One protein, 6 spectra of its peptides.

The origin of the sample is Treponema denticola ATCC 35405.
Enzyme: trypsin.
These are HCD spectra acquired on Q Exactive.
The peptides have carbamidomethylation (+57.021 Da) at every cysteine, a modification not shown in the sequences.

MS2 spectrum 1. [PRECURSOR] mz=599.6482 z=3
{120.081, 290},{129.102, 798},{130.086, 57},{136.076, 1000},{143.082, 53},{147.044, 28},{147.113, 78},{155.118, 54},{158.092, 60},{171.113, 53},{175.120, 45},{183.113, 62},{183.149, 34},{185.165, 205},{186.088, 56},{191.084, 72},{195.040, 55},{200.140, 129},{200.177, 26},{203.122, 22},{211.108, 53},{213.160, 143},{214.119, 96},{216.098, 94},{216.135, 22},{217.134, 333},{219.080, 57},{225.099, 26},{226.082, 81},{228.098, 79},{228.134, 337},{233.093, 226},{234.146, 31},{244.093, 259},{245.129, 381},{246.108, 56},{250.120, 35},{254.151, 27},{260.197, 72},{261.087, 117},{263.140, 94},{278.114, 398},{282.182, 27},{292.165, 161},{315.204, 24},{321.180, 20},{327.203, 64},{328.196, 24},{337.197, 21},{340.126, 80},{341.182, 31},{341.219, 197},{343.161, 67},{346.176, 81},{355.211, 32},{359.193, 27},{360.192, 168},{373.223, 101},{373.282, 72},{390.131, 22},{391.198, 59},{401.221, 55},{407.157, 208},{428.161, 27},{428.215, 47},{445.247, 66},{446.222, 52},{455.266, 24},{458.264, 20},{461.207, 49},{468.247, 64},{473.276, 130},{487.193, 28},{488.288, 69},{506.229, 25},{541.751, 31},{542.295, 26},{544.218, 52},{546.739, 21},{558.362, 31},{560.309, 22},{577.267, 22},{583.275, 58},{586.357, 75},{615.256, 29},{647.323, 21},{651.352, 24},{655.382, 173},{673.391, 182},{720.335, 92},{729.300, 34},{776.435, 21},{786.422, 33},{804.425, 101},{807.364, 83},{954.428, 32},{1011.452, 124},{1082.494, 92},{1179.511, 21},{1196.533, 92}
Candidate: KVSSAISMVNEYKPFP [99%]
Matched peaks:
ion	m/z
y2	263.140
y3	360.192
y4	488.288
y5	651.352
b3	315.204
b5	473.276
b6	586.357
b7	673.391
b7^2+	337.197
b8	804.425
y2-H2O	245.129
b5-H2O	455.266
b5-H2O^2+	228.134
b7-H2O	655.382
b7-H2O^2+	328.196
b8-H2O	786.422
a2	200.177
a6	558.362
a8	776.435
SSA-H2O internal	228.098
SSA internal	246.108
VNE internal	343.161
SSAI internal	359.193
KPF internal	373.223
NEY internal	407.157
VNEY internal	506.229
imm(F)	120.081
imm(Y)	136.076
Likely also present: YNLVINAGFSHDFSSK, 3+, precursor 600.30. Ions: y1 147.113, y2 234.146, b2 278.114, y3 321.180, b3 391.198, y4 468.247, y5 583.275, y6 720.335, y7 807.364, y8 954.428, y9 1011.452, y10 1082.494, y11 1196.533

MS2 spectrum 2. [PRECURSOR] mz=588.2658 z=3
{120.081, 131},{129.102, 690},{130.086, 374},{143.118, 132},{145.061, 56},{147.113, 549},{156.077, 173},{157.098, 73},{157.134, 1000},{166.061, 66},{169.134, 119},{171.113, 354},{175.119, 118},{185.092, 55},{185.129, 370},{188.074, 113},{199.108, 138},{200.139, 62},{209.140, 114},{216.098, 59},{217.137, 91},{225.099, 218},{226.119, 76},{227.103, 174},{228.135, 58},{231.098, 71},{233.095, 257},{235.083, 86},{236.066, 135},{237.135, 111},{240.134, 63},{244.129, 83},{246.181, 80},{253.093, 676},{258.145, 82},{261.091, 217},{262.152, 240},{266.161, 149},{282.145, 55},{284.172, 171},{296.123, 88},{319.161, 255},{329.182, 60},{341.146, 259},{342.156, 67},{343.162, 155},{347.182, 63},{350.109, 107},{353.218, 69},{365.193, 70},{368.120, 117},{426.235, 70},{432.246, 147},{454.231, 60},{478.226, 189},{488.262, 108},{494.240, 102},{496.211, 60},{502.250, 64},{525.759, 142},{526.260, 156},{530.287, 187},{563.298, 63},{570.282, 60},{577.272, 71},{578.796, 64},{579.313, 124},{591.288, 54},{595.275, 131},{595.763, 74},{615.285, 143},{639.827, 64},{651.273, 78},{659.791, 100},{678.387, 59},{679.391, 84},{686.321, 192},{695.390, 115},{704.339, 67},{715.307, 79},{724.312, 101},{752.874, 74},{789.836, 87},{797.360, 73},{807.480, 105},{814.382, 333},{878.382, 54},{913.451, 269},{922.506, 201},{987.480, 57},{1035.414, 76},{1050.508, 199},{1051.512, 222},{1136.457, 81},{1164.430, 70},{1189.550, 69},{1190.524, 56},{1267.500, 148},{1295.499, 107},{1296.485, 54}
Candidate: ALMEESDNNRDGFHK [99%]
Matched peaks:
ion	m/z
y1	147.113
y2	284.172
y4	488.262
y8	987.480
y8^2+	494.240
y10	1189.550
y10^2+	595.275
y11^2+	659.791
y12^2+	724.312
y13^2+	789.836
b2	185.129
y1-H2O	129.102
y1-NH3	130.086
y2-H2O	266.161
y11-NH3^2+	651.273
y12-H2O^2+	715.307
a2	157.134
GFH internal	342.156
imm(F)	120.081
Likely also present: LGSPENIHVQAHSESR, 3+, precursor 587.63. Ions: b2 171.113, y1 175.119, b3 258.145, y2 262.152, y4 478.226, y5 615.285, y6 686.321, y7 814.382, y8 913.451, y9 1050.508

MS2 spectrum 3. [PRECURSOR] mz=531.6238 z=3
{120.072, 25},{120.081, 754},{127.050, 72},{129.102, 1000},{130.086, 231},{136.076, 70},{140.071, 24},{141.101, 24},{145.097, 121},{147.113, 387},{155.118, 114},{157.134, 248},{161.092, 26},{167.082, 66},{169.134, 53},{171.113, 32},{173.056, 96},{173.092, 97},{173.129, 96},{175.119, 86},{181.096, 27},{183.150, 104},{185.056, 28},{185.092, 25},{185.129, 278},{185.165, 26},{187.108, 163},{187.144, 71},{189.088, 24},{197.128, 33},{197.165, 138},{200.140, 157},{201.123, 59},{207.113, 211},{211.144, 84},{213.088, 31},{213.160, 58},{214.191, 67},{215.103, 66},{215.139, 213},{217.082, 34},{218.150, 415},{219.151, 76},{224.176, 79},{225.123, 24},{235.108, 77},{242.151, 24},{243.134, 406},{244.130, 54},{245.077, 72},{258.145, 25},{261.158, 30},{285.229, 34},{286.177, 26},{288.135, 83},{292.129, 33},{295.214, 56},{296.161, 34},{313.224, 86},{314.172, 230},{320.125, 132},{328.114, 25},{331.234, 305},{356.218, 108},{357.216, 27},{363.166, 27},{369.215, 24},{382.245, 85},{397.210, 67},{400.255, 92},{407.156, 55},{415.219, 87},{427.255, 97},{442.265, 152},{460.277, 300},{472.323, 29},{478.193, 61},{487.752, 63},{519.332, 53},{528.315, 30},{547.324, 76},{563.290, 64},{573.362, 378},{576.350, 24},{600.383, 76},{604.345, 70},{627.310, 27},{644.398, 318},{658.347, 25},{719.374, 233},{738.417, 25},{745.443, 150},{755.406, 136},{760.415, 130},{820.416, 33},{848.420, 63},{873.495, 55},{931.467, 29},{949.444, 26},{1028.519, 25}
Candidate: KIASFGDETAIELAK [99%]
Matched peaks:
ion	m/z
y1	147.113
y2	218.150
y3	331.234
y4	460.277
y5	573.362
y6	644.398
y7	745.443
b3	313.224
b4	400.255
b5	547.324
b6	604.345
b7	719.374
b8	848.420
y1-H2O	129.102
y1-NH3	130.086
y2-H2O	200.140
y2-NH3	201.123
y4-H2O	442.265
y10-H2O	1028.519
b2-H2O	224.176
b3-H2O	295.214
b4-H2O	382.245
a2	214.191
a3	285.229
a5	519.332
a6	576.350
a8	820.416
TA-CO internal	145.097
IA-CO internal	157.134
GD internal	173.056
TA internal	173.092
IA internal	185.129
SF-CO internal	207.113
IE-CO internal	215.139
DE-CO internal	217.082
IE-H2O internal	225.123
SF internal	235.108
IE internal	243.134
DE internal	245.077
TAI internal	286.177
SFG internal	292.129
AIE-H2O internal	296.161
AIE internal	314.172
FGD internal	320.125
IEL internal	356.218
ASFG internal	363.166
SFGD internal	407.156
ETAI internal	415.219
AIEL internal	427.255
imm(F)	120.081

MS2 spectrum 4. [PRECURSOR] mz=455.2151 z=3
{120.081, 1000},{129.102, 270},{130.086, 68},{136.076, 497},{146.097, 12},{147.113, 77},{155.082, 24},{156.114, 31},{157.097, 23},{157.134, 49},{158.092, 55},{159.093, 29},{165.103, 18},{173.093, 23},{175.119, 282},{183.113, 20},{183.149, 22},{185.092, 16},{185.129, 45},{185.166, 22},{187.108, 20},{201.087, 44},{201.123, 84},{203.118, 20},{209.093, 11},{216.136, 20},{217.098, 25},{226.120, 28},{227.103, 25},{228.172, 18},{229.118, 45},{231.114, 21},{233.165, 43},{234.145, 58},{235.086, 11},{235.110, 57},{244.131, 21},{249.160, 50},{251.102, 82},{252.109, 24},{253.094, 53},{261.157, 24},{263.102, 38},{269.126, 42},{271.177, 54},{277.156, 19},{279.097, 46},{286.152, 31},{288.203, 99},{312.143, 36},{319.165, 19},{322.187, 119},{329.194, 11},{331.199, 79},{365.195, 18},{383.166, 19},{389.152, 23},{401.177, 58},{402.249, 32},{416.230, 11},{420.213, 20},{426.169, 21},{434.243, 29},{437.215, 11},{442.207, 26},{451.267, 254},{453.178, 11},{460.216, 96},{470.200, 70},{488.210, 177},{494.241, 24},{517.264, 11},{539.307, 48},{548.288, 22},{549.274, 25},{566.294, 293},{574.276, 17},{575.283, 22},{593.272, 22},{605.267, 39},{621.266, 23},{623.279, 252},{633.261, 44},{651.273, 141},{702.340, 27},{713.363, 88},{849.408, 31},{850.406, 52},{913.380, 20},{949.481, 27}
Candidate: ERDSYFDYLR [99%]
Matched peaks:
ion	m/z
y1	175.119
y2	288.203
y3	451.267
y4	566.294
y5	713.363
b2	286.152
b3	401.177
b4	488.210
b5	651.273
y1-NH3	158.092
y2-NH3	271.177
y3-NH3	434.243
y4-H2O	548.288
b2-NH3	269.126
b3-H2O	383.166
b4-H2O	470.200
b5-H2O	633.261
a4	460.216
a5	623.279
FD-CO internal	235.110
YL-CO internal	249.160
SY internal	251.102
FD internal	263.102
YL internal	277.156
DY internal	279.097
YFD internal	426.169
imm(F)	120.081
imm(Y)	136.076

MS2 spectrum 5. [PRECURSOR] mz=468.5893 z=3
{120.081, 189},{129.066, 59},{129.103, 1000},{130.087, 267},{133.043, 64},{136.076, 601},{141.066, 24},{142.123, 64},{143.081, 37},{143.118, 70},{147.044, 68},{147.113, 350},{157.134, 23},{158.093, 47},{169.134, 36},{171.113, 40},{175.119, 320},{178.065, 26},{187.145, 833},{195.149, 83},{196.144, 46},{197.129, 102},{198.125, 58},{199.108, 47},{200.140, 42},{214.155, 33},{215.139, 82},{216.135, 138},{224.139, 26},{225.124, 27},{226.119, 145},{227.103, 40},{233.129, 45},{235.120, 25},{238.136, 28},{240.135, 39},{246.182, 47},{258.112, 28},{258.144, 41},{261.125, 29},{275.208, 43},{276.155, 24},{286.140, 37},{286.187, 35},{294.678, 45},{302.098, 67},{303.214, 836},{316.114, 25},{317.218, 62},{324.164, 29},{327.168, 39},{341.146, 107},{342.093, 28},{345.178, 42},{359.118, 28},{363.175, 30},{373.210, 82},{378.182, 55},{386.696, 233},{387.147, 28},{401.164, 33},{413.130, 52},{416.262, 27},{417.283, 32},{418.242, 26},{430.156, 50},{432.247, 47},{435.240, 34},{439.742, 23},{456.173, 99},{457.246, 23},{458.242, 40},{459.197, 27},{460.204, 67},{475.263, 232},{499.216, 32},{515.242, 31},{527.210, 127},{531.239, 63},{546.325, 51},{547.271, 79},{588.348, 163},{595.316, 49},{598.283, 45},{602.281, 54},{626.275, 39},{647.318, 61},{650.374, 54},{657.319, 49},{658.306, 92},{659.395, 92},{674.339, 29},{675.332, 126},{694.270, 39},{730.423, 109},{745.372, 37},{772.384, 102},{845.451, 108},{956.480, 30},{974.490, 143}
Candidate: TISKEDAALGDKR [99%]
Matched peaks:
ion	m/z
y1	175.119
y2	303.214
y3	418.242
y4	475.263
y4^2+	238.136
y5	588.348
y5^2+	294.678
y7	730.423
y8	845.451
y9	974.490
y11^2+	595.316
b2	215.139
b6	674.339
b7	745.372
y1-NH3	158.093
y2-NH3	286.187
y4-NH3	458.242
y9-H2O	956.480
b2-H2O	197.129
a2	187.145
LGD internal	286.140
EDA internal	316.114
SKE-H2O internal	327.168
SKE internal	345.178
SKED internal	460.204

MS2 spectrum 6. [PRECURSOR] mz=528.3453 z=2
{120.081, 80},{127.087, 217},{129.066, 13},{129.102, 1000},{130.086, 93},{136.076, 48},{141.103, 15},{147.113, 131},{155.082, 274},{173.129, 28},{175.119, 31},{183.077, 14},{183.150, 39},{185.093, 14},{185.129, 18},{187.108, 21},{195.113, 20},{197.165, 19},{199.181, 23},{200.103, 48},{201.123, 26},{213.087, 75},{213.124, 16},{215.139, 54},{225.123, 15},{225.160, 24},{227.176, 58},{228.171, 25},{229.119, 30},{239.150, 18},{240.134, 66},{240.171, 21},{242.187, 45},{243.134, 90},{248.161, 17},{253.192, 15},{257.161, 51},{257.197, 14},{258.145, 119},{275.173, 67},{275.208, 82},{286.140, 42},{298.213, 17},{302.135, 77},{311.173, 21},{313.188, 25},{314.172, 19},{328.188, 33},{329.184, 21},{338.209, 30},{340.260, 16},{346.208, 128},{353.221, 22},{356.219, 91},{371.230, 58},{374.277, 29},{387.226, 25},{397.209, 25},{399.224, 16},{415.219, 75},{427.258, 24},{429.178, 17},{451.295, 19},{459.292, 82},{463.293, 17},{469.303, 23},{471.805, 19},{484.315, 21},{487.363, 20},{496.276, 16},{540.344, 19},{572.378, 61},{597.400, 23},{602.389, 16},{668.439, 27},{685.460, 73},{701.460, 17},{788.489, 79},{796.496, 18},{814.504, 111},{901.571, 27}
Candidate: LKELLLAQK [99%]
Matched peaks:
ion	m/z
y1	147.113
y2	275.173
y3	346.208
y4	459.292
y5	572.378
y6	685.460
y7	814.504
y8^2+	471.805
b2	242.187
b3	371.230
b4	484.315
b5	597.400
y1-H2O	129.102
y1-NH3	130.086
y2-H2O	257.161
y2-NH3	258.145
y3-NH3	329.184
y6-NH3	668.439
y7-H2O	796.496
y8-NH3^2+	463.293
b2-NH3	225.160
b3-H2O	353.221
LLA internal	298.213
LAQ internal	313.188
ELL-H2O internal	338.209
LLL internal	340.260
ELL internal	356.219
ELLL internal	469.303

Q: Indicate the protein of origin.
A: BON domain-containing protein (TDE_0009, Q73RS6).

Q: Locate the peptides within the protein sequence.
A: KIASFGDETAIELAK (9-23), ERDSYFDYLR (66-75), ALMEESDNNRDGFHK (133-147), TISKEDAALGDKR (185-197), LKELLLAQK (198-206), KVSSAISMVNEYKPFP (258-273).

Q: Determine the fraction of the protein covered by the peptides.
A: They cover 29% of the protein, 78 of its 273 residues.